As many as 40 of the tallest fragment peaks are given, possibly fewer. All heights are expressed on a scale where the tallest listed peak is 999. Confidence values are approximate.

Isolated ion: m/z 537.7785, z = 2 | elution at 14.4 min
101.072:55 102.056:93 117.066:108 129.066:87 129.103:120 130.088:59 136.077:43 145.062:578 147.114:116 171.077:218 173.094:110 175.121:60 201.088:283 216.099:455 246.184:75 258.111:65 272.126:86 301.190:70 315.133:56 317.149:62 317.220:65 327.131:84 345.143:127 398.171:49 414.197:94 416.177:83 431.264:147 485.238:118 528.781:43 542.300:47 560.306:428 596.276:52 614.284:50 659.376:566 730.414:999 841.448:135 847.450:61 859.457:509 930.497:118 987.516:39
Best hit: SGAEAVENAVK (secure)
Precursor error: +6.6 ppm
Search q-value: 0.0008
Neutral mass: 1073.542 Da
Stretches of unproven order: none
Ion assignments: 147.11 y1+, 246.18 y2+, 317.22 y3+, 431.26 y4+, 560.31 y5+, 659.38 y6+, 730.41 y7+, 859.46 y8+, 930.50 y9+, 987.52 y10+, 145.06 b2+, 216.10 b3+, 345.14 b4+, 416.18 b5+, 129.10 y1-H2O+, 130.09 y1-NH3+, 542.30 y5-H2O+, 841.45 y8-H2O+, 327.13 b4-H2O+, 398.17 b5-H2O+, 117.07 a2+, 317.15 a4+, 101.07 int(GA-CO), 129.07 int(GA), 173.09 int(AE-CO), 201.09 int(AE), 258.11 int(GAE), 272.13 int(AEA), 315.13 int(ENA), 102.06 immonium E

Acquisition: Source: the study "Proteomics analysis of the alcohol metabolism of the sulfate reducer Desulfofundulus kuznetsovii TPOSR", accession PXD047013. The sample under study is from Desulfofundulus sp. TPOSR. Sample details: strain: TPOSR (DSM 110707); genome: GCF_011393055.1; material: cells; treatment: methanol (20 mM) as electron donor; time: mid-exponential phase. Digestion enzyme: trypsin. MS instrument: Orbitrap Exploris 480 | fragmentation: HCD.